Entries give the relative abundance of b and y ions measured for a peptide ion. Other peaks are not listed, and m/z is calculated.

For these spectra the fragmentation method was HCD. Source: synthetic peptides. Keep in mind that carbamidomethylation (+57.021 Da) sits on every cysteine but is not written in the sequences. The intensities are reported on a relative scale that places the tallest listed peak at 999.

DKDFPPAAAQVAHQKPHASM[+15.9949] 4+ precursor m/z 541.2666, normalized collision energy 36
    166.053 / 999 <y1>
    506.225 / 663 <b4>
    603.277 / 309 <b5>
    696.346 / 247 <y13^2>
    558.234 / 190 <y5>
    731.865 / 173 <y14^2>
    660.828 / 166 <y12^2>
    302.142 / 160 <b5^2>
    780.391 / 154 <y15^2>
    561.280 / 110 <y10^2>
    350.669 / 105 <b6^2>
    476.227 / 90 <y8^2>
    253.085 / 87 <y2>
    511.745 / 87 <y9^2>
    771.367 / 85 <b7>
    359.156 / 70 <b3>
    625.309 / 67 <y11^2>
    552.947 / 60 <y16^3>
    244.129 / 56 <b2>
    686.329 / 55 <y6>
    324.122 / 54 <y3>
    951.447 / 54 <y8>
    814.388 / 52 <y7>
    386.187 / 43 <b7^2>
    913.441 / 40 <b9>
    1022.484 / 39 <y9>
    457.224 / 31 <b9^2>
    535.611 / 31 <b15^3>
    461.181 / 29 <y4>
    842.404 / 25 <b8>
    421.706 / 24 <b8^2>
    606.306 / 19 <b12^2>
    440.887 / 13 <y12^3>

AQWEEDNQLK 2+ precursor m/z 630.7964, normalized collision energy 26
    1061.490 / 999 <y8>
    200.103 / 601 <b2>
    875.411 / 386 <y7>
    746.368 / 254 <y6>
    531.249 / 179 <y8^2>
    617.325 / 97 <y5>
    386.182 / 75 <b3>
    502.298 / 63 <y4>
    147.113 / 52 <y1>
    515.225 / 34 <b4>
    260.197 / 34 <y2>
    595.278 / 30 <y9^2>
    1001.396 / 13 <b8>
    388.255 / 12 <y3>
    1114.480 / 4 <b9>

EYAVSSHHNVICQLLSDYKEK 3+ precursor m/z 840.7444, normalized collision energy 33
    882.457 / 999 <y7>
    769.373 / 893 <y6>
    513.225 / 723 <b9^2>
    567.314 / 715 <y4>
    293.113 / 663 <b2>
    562.760 / 620 <b10^2>
    1283.630 / 503 <y10>
    364.150 / 464 <b3>
    699.317 / 435 <b12^2>
    147.113 / 431 <y1>
    995.541 / 419 <y8>
    276.155 / 320 <y2>
    682.341 / 317 <y5>
    1396.714 / 315 <y11>
    1237.596 / 266 <b11>
    404.250 / 262 <y3>
    763.346 / 223 <b13^2>
    1029.507 / 202 <y17^2>
    1114.560 / 195 <y19^2>
    1124.512 / 175 <b10>

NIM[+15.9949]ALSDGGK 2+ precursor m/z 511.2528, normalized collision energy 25
    794.371 / 999 <y8>
    647.336 / 453 <y7>
    228.134 / 324 <b2>
    454.231 / 236 <y9^2>
    463.215 / 174 <y5>
    576.299 / 168 <y6>
    375.170 / 153 <b3>
    397.689 / 112 <y8^2>
    261.156 / 79 <y3>
    446.207 / 75 <b4>
    376.183 / 36 <y4>
    559.291 / 33 <b5>
    147.113 / 19 <y1>
    907.455 / 9 <y9>
    204.134 / 9 <y2>
    646.323 / 7 <b6>
    761.350 / 5 <b7>
    818.371 / 1 <b8>
    875.393 / 1 <b9>

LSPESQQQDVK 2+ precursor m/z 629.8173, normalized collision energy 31
    529.759 / 999 <y9^2>
    832.416 / 162 <y7>
    1058.511 / 138 <y9>
    246.181 / 91 <y2>
    573.275 / 89 <y10^2>
    961.458 / 72 <y8>
    201.123 / 50 <b2>
    147.113 / 49 <y1>
    745.384 / 29 <y6>
    1145.543 / 16 <y10>
    489.267 / 13 <y4>
    361.208 / 12 <y3>

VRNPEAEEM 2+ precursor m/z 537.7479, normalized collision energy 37
    796.395 / 999 <b7>
    150.058 / 788 <y1>
    596.315 / 670 <b5>
    667.352 / 507 <b6>
    925.437 / 360 <b8>
    370.220 / 323 <b3>
    256.177 / 117 <b2>
    298.661 / 60 <b5^2>
    279.101 / 49 <y2>
    398.701 / 39 <b7^2>
    334.180 / 27 <b6^2>

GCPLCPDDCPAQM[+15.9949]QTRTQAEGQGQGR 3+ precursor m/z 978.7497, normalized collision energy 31
    1174.011 / 999 <y21^2>
    1010.458 / 298 <y18^2>
    218.059 / 290 <b2>
    1254.026 / 268 <y22^2>
    588.227 / 205 <b5>
    428.196 / 196 <b4>
    930.439 / 189 <y9>
    930.443 / 189 <y17^2>
    1067.971 / 150 <y19^2>
    1359.095 / 125 <y24^2>
    602.300 / 104 <y6>
    315.112 / 103 <b3>
    1125.485 / 62 <y20^2>
    782.368 / 49 <y14^2>
    1310.568 / 40 <y23^2>
    802.380 / 32 <y8>
    846.398 / 29 <y15^2>
    594.297 / 25 <y11^2>
    175.119 / 22 <y1>
    881.916 / 21 <y16^2>
    708.851 / 20 <y13^2>
    417.220 / 19 <y4>
    644.821 / 18 <y12^2>
    731.343 / 16 <y7>
    1166.974 / 16 <b20^2>
    1031.486 / 16 <y10>
    232.140 / 10 <y2>
    360.199 / 8 <y3>
    545.279 / 6 <y5>

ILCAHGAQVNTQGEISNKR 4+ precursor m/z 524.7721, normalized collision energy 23
    623.971 / 999 <y17^3>
    661.666 / 590 <y18^3>
    227.175 / 98 <b2>
    573.797 / 69 <y10^2>
    570.627 / 60 <y16^3>
    623.331 / 58 <y11^2>
    751.390 / 36 <y14^2>
    546.948 / 34 <y15^3>
    516.775 / 33 <y9^2>
    687.360 / 30 <y12^2>
    803.437 / 20 <y7>
    641.323 / 14 <b18^3>
    426.213 / 14 <b8^2>
    583.293 / 14 <b11^2>
    851.419 / 11 <b8>
    504.289 / 11 <y4>
    595.302 / 9 <b5>
    387.206 / 9 <b3>
    652.324 / 9 <b6>
    402.222 / 9 <y7^2>

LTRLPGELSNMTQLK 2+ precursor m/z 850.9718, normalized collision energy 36
    1081.600 / 999 <b10>
    371.240 / 845 <b3>
    767.441 / 844 <b7>
    147.113 / 679 <y1>
    260.197 / 622 <y2>
    880.525 / 462 <b8>
    967.557 / 418 <b9>
    1313.688 / 313 <b12>
    484.324 / 311 <b4>
    489.303 / 279 <y4>
    1441.747 / 261 <b13>
    606.824 / 240 <b11^2>
    1217.620 / 232 <y11>
    1212.641 / 220 <b11>
    541.304 / 199 <b10^2>
    1330.703 / 155 <y12>
    388.255 / 152 <y3>
    215.139 / 144 <b2>
    384.224 / 123 <b7^2>
    620.344 / 72 <y5>
    821.419 / 69 <y7>
    440.766 / 55 <b8^2>
    734.387 / 52 <y6>
    657.348 / 52 <b12^2>
    721.377 / 47 <b13^2>
    638.398 / 46 <b6>
    777.919 / 40 <b14^2>

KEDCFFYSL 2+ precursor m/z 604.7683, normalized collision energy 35
    219.134 / 999 <y2>
    827.339 / 619 <b6>
    132.102 / 612 <y1>
    680.271 / 516 <b5>
    533.202 / 207 <b4>
    990.403 / 206 <b7>
    373.172 / 101 <b3>
    382.197 / 56 <y3>
    258.145 / 55 <b2>
    1077.435 / 51 <b8>
    539.221 / 18 <b8^2>
    340.639 / 13 <b5^2>
    267.105 / 11 <b4^2>
    414.173 / 9 <b6^2>

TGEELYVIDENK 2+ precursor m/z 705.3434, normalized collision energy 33
    880.441 / 999 <y7>
    159.076 / 927 <b2>
    618.309 / 871 <y5>
    288.119 / 817 <b3>
    505.225 / 785 <y4>
    717.378 / 754 <y6>
    417.162 / 634 <b4>
    261.156 / 604 <y2>
    993.525 / 390 <y8>
    390.198 / 311 <y3>
    530.246 / 248 <b5>
    147.113 / 196 <y1>
    1122.568 / 173 <y9>
    693.309 / 93 <b6>
    792.377 / 52 <b7>
    1251.610 / 38 <y10>
    1308.632 / 37 <y11>

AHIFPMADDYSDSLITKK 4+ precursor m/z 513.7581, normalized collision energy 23
    678.338 / 999 <y12^2>
    642.820 / 634 <y11^2>
    469.256 / 455 <b4>
    566.309 / 293 <b5>
    697.349 / 226 <b6>
    585.306 / 225 <y10^2>
    283.658 / 160 <b5^2>
    527.793 / 156 <y9^2>
    743.858 / 122 <y13^2>
    384.697 / 74 <b7^2>
    452.561 / 68 <y12^3>
    322.187 / 62 <b3>
    528.592 / 60 <y14^3>
    446.261 / 57 <y8^2>
    891.515 / 54 <y8>
    428.882 / 36 <y11^3>
    376.255 / 33 <y3>
    768.386 / 33 <b7>
    489.340 / 31 <y4>
    689.456 / 30 <y6>
    349.178 / 25 <b6^2>
    147.113 / 19 <y1>
    209.103 / 19 <b2>
    804.483 / 16 <y7>
    345.231 / 15 <y6^2>
    1054.578 / 12 <y9>
    442.210 / 12 <b8^2>
    998.440 / 11 <b9>
    602.424 / 11 <y5>
    275.208 / 6 <y2>
    402.745 / 5 <y7^2>
    792.385 / 5 <y14^2>
    1169.605 / 4 <y10>
    245.173 / 3 <y4^2>
    105.055 / 2 <b2^2>

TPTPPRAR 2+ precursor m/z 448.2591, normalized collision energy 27
    298.685 / 999 <y5^2>
    397.735 / 528 <y7^2>
    596.363 / 525 <y5>
    199.108 / 327 <b2>
    175.119 / 238 <y1>
    349.209 / 199 <y6^2>